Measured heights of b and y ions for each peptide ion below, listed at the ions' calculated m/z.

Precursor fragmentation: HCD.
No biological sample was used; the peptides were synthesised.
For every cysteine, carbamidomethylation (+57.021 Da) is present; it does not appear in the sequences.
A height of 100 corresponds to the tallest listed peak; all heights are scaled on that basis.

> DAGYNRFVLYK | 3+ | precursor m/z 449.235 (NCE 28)
580.317:100 = y9(2+)
187.071:14 = b2
551.806:12 = y8(2+)
147.113:10 = y1
310.176:10 = y2
423.260:7 = y3
470.274:7 = y7(2+)
615.835:6 = y10(2+)
244.093:2 = b3
413.253:2 = y6(2+)
522.329:2 = y4

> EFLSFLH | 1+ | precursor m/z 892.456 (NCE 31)
156.077:100 = y1
269.161:62 = y2
277.118:30 = b2
503.261:24 = y4
477.234:22 = b4
416.229:20 = y3
390.202:19 = b3
616.345:10 = y5
624.303:9 = b5

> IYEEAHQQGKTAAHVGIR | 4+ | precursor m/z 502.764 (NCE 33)
632.322:100 = y17(3+)
577.968:58 = y16(3+)
175.119:40 = y1
345.224:40 = y3
444.293:40 = y4
581.352:38 = y5
824.474:32 = y8
468.260:31 = y13(3+)
534.953:29 = y15(3+)
723.426:29 = y7
652.389:26 = y6
801.927:25 = y15(2+)
701.887:24 = y13(2+)
291.180:22 = y5(2+)
491.939:22 = y14(3+)
737.405:21 = y14(2+)
277.155:15 = b2
412.741:14 = y8(2+)
505.299:11 = y10(2+)
866.448:11 = y16(2+)
326.698:8 = y6(2+)
569.328:6 = y11(2+)
1009.590:6 = y10
288.203:5 = y2
714.349:5 = b13(2+)
1137.649:5 = y11

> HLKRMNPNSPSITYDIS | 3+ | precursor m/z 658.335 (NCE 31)
877.936:100 = b15(2+)
688.367:57 = b12(2+)
738.891:37 = b13(2+)
631.825:30 = b11(2+)
219.134:12 = y2
251.150:12 = b2
539.782:8 = b9(2+)
780.430:7 = b6
110.071:6 = immonium H
820.422:6 = b14(2+)
106.050:4 = y1
1078.557:4 = b9
588.309:3 = b10(2+)
496.266:2 = b8(2+)
666.387:2 = b5
934.478:2 = b16(2+)
991.525:2 = b8

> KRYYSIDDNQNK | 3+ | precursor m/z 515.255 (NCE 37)
733.311:100 = y6
698.362:59 = b5
261.156:56 = y2
618.284:40 = y5
503.257:37 = y4
611.330:25 = b4
147.113:20 = y1
285.203:17 = b2
1041.500:15 = b8
521.254:14 = b8(2+)
926.473:14 = b7
846.395:13 = y7
349.685:12 = b5(2+)
389.214:12 = y3
448.267:11 = b3
463.740:10 = b7(2+)
811.446:9 = b6
578.275:8 = b9(2+)
306.169:7 = b4(2+)
406.227:6 = b6(2+)
1155.543:6 = b9
224.637:4 = b3(2+)
933.427:4 = y8
708.331:2 = y11(2+)

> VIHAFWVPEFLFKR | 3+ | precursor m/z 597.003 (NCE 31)
468.769:100 = y7(2+)
936.530:88 = y7
754.404:42 = b6
710.435:34 = y5
853.472:25 = b7
568.324:19 = b5
450.282:18 = y3
350.219:17 = b3
839.477:17 = y6
563.366:15 = y4
421.256:13 = b4
355.721:12 = y5(2+)
377.705:12 = b6(2+)
175.119:10 = y1
788.925:8 = y12(2+)
518.303:5 = y8(2+)
720.395:5 = y11(2+)
611.343:4 = y9(2+)
684.877:4 = y10(2+)
1035.599:4 = y8
213.160:3 = b2
282.187:3 = y4(2+)
303.214:3 = y2
1079.567:3 = b9
1221.678:2 = y9
1368.746:2 = y10
420.242:1 = y6(2+)

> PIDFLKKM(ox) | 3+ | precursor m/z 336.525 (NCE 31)
326.171:100 = b3
422.243:59 = y3
294.148:47 = y2
535.327:34 = y4
341.701:27 = y5(2+)
797.423:27 = y6
473.239:24 = b4
211.144:19 = b2
166.053:18 = y1
399.215:15 = y6(2+)
682.396:14 = y5
455.757:13 = y7(2+)
421.760:5 = b7(2+)
268.167:4 = y4(2+)

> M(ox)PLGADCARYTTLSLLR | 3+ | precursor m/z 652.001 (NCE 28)
798.912:100 = y14(2+)
855.454:38 = y15(2+)
903.980:25 = y16(2+)
677.369:15 = y11(2+)
734.882:14 = y12(2+)
358.180:12 = b3
770.401:12 = y13(2+)
245.095:11 = b2
175.119:4 = y1
488.319:3 = y4
601.403:2 = y5
702.451:2 = y6
415.201:1 = b4
561.835:1 = y9(2+)
597.354:1 = y10(2+)
803.499:1 = y7
966.562:1 = y8

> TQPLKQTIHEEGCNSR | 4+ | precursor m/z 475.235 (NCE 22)
556.942:100 = y14(3+)
230.114:14 = b2
376.194:2 = y3
729.841:2 = y12(2+)
601.765:1 = y10(2+)
665.794:1 = y11(2+)